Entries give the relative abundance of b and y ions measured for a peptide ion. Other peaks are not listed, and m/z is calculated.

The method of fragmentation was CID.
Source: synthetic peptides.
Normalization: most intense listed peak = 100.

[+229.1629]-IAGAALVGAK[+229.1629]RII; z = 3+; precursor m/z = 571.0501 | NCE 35
- 343.254|17 [b1]
- 401.287|3 [y3]
- 414.291|7 [b2]
- 415.295|4 [y5 2+]
- 443.805|5 [y6 2+]
- 471.313|6 [b3]
- 493.340|5 [y7 2+]
- 542.350|16 [b4]
- 549.882|9 [y8 2+]
- 585.400|6 [y9 2+]
- 613.387|39 [b5]
- 620.919|3 [y10 2+]
- 649.430|28 [y11 2+]
- 655.932|13 [b10 2+]
- 684.948|100 [y12 2+]
- 726.471|38 [b6]
- 758.545|3 [y4]
- 790.524|1 [b12 2+]
- 825.540|7 [b7]
- 829.582|3 [y5]
- 882.561|2 [b8]
- 886.604|16 [y6]
- 985.672|9 [y7]
- 1098.756|2 [y8]
- 1169.793|1 [y9]

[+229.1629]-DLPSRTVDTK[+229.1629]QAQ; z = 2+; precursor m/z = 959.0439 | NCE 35
- 345.197|3 [b1]
- 458.281|1 [b2]
- 703.430|2 [y4]
- 730.407|3 [y11 2+]
- 786.949|100 [y12 2+]
- 798.467|1 [b5]
- 804.478|35 [y5]
- 850.491|9 [b11 2+]
- 886.009|16 [b12 2+]
- 919.505|3 [y6]
- 998.583|1 [b7]
- 1113.610|33 [b8]
- 1119.621|2 [y8]
- 1459.807|1 [y11]
- 1572.891|2 [y12]

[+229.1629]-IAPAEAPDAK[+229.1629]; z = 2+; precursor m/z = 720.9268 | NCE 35
- 343.254|37 [b1]
- 376.276|30 [y1]
- 414.291|56 [b2]
- 430.240|5 [y6 2+]
- 447.313|86 [y2]
- 465.758|1 [y7 2+]
- 511.344|1 [b3]
- 514.285|2 [y8 2+]
- 549.803|8 [y9 2+]
- 562.340|5 [y3]
- 582.381|7 [b4]
- 659.393|27 [y4]
- 711.424|100 [b5]
- 730.430|18 [y5]
- 782.461|22 [b6]
- 859.472|6 [y6]
- 930.509|4 [y7]
- 994.541|61 [b8]
- 1027.562|78 [y8]
- 1065.578|11 [b9]
- 1098.599|36 [y9]

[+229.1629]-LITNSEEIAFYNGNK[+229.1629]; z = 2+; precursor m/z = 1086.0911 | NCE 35
- 343.254|19 [b1]
- 376.276|13 [y1]
- 456.338|29 [b2]
- 490.319|8 [y2]
- 547.340|19 [y3]
- 557.386|13 [b3]
- 642.843|4 [y9 2+]
- 661.383|34 [y4]
- 671.429|19 [b4]
- 758.461|13 [b5]
- 807.902|2 [y12 2+]
- 824.446|57 [y5]
- 858.426|2 [y13 2+]
- 887.504|31 [b6]
- 914.968|3 [y14 2+]
- 971.515|66 [y6]
- 1016.546|78 [b7]
- 1042.552|100 [y7]
- 1129.630|68 [b8]
- 1155.636|34 [y8]
- 1200.667|62 [b9]
- 1284.679|26 [y9]
- 1347.736|33 [b10]
- 1413.721|13 [y10]
- 1500.753|17 [y11]
- 1510.799|13 [b11]
- 1614.796|14 [y12]
- 1624.842|10 [b12]
- 1681.864|4 [b13]
- 1715.844|23 [y13]
- 1795.906|5 [b14]
- 1828.928|14 [y14]

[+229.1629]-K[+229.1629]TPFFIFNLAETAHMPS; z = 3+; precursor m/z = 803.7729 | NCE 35
- 540.336|9 [b5 2+]
- 596.878|26 [b6 2+]
- 643.287|9 [y6]
- 670.413|26 [b7 2+]
- 727.434|87 [b8 2+]
- 739.361|4 [y13 2+]
- 772.329|17 [y7]
- 783.976|35 [b9 2+]
- 785.529|100 [b3]
- 819.495|26 [b10 2+]
- 843.367|9 [y8]
- 884.016|57 [b11 2+]
- 934.540|35 [b12 2+]
- 970.058|78 [b13 2+]
- 1038.588|30 [b14 2+]
- 1104.108|22 [b15 2+]
- 1217.562|4 [y11]

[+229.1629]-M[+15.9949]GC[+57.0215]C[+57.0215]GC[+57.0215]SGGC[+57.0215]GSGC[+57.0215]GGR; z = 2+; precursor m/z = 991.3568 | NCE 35
- 289.162|5 [y3]
- 377.206|24 [b1]
- 434.227|12 [b2]
- 449.193|12 [y4]
- 506.214|17 [y5]
- 593.246|14 [y6]
- 594.258|14 [b3]
- 650.267|71 [y7]
- 754.288|38 [b4]
- 774.747|5 [y15 2+]
- 803.258|21 [y16 2+]
- 810.298|43 [y8]
- 811.310|31 [b5]
- 867.320|52 [y9]
- 924.341|100 [y10]
- 971.340|43 [b6]
- 1011.373|76 [y11]
- 1058.373|36 [b7]
- 1115.394|26 [b8]
- 1171.404|31 [y12]
- 1172.415|29 [b9]
- 1228.425|83 [y13]
- 1332.446|31 [b10]
- 1388.456|45 [y14]
- 1389.468|26 [b11]
- 1476.500|26 [b12]
- 1533.521|19 [b13]
- 1548.486|19 [y15]
- 1605.508|90 [y16]
- 1693.552|14 [b14]
- 1750.573|7 [b15]
- 1807.595|12 [b16]

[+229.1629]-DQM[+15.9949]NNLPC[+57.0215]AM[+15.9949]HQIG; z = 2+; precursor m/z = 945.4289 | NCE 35
- 345.197|10 [b1]
- 454.241|6 [y4]
- 473.256|3 [b2]
- 601.276|4 [y5]
- 620.291|3 [b3]
- 672.313|6 [y6]
- 734.334|4 [b4]
- 773.334|13 [y13 2+]
- 787.342|37 [b11 2+]
- 832.344|11 [y7]
- 848.377|16 [b5]
- 851.371|90 [b12 2+]
- 907.913|100 [b13 2+]
- 929.397|37 [y8]
- 961.461|50 [b6]
- 1042.481|6 [y9]
- 1058.514|3 [b7]
- 1156.524|1 [y10]
- 1218.544|6 [b8]
- 1270.567|1 [y11]
- 1289.582|10 [b9]
- 1436.617|11 [b10]
- 1545.661|3 [y13]
- 1573.676|4 [b11]

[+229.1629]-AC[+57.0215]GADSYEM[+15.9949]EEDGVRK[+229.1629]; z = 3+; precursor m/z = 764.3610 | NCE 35
- 344.737|100 [y4 2+]
- 402.250|11 [y5 2+]
- 466.772|11 [y6 2+]
- 704.323|33 [b5]
- 794.380|22 [y11 2+]
- 1083.461|11 [b8]
- 1603.609|11 [b12]

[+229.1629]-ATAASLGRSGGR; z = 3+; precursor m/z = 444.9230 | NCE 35
- 175.119|11 [y1]
- 188.601|1 [y4 2+]
- 232.140|1 [y2]
- 266.651|2 [y5 2+]
- 289.162|5 [y3]
- 295.162|2 [y6 2+]
- 301.207|6 [b1]
- 351.704|5 [y7 2+]
- 376.194|36 [y4]
- 395.220|4 [y8 2+]
- 402.255|10 [b2]
- 430.738|30 [y9 2+]
- 466.257|6 [y10 2+]
- 473.292|20 [b3]
- 479.288|15 [b8 2+]
- 516.781|17 [y11 2+]
- 522.804|4 [b9 2+]
- 532.295|3 [y5]
- 544.329|28 [b4]
- 551.314|12 [b10 2+]
- 579.825|27 [b11 2+]
- 589.316|100 [y6]
- 631.361|31 [b5]
- 744.445|3 [b6]
- 801.467|3 [b7]

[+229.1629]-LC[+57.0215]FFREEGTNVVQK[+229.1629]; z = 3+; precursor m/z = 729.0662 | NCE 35
- 302.205|2 [y3 2+]
- 343.254|15 [b1]
- 376.276|48 [y1]
- 477.265|13 [b5 2+]
- 487.795|22 [y7 2+]
- 503.285|13 [b2]
- 504.334|78 [y2]
- 541.786|20 [b6 2+]
- 603.403|91 [y3]
- 606.308|100 [b7 2+]
- 616.838|2 [y9 2+]
- 634.818|9 [b8 2+]
- 650.353|13 [b3]
- 685.342|17 [b9 2+]
- 694.888|9 [y10 2+]
- 702.471|35 [y4]
- 742.364|98 [b10 2+]
- 768.423|15 [y11 2+]
- 791.898|57 [b11 2+]
- 797.422|20 [b4]
- 816.514|17 [y5]
- 841.957|87 [y12 2+]
- 905.461|63 [b13 2+]
- 917.562|4 [y6]
- 921.972|85 [y13 2+]
- 974.583|54 [y7]
- 1082.565|2 [b6]
- 1103.626|7 [y8]
- 1211.608|7 [b7]
- 1232.668|9 [y9]
- 1268.630|2 [b8]
- 1369.677|2 [b9]
- 1483.720|4 [b10]
- 1582.789|4 [b11]
- 1681.857|4 [b12]
- 1682.906|4 [y12]
- 1809.916|2 [b13]

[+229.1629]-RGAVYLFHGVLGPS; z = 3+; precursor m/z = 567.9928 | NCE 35
- 203.103|14 [y2]
- 260.124|7 [y3]
- 373.208|7 [y4]
- 443.293|1 [b2]
- 445.276|2 [b6 2+]
- 472.277|6 [y5]
- 514.330|2 [b3]
- 518.811|10 [b7 2+]
- 529.298|4 [y6]
- 545.290|1 [y10 2+]
- 587.340|16 [b8 2+]
- 615.851|37 [b9 2+]
- 665.385|82 [b10 2+]
- 666.357|23 [y7]
- 721.927|75 [b11 2+]
- 750.438|100 [b12 2+]
- 776.462|1 [b5]
- 889.546|1 [b6]
- 1036.614|3 [b7]

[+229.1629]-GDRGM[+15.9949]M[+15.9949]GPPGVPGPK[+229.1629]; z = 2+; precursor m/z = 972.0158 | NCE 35
- 376.276|8 [y1]
- 402.219|9 [b2]
- 473.328|16 [y2]
- 530.350|5 [y3]
- 532.247|1 [b8 2+]
- 558.320|1 [b3]
- 591.331|1 [y10 2+]
- 609.284|3 [b10 2+]
- 615.341|2 [b4]
- 627.403|100 [y4]
- 658.818|3 [b11 2+]
- 664.849|1 [y11 2+]
- 693.360|3 [y12 2+]
- 707.344|8 [b12 2+]
- 726.471|7 [y5]
- 735.855|3 [b13 2+]
- 762.377|5 [b5]
- 771.410|38 [y13 2+]
- 783.493|6 [y6]
- 784.382|4 [b14 2+]
- 828.924|6 [y14 2+]
- 880.545|12 [y7]
- 909.412|39 [b6]
- 966.433|1 [b7]
- 977.598|5 [y8]
- 1034.620|5 [y9]
- 1063.486|3 [b8]
- 1160.539|2 [b9]
- 1181.655|1 [y10]
- 1217.560|2 [b10]
- 1316.629|55 [b11]
- 1328.690|1 [y11]
- 1413.682|5 [b12]
- 1470.703|4 [b13]
- 1541.813|7 [y13]
- 1567.756|1 [b14]
- 1656.840|1 [y14]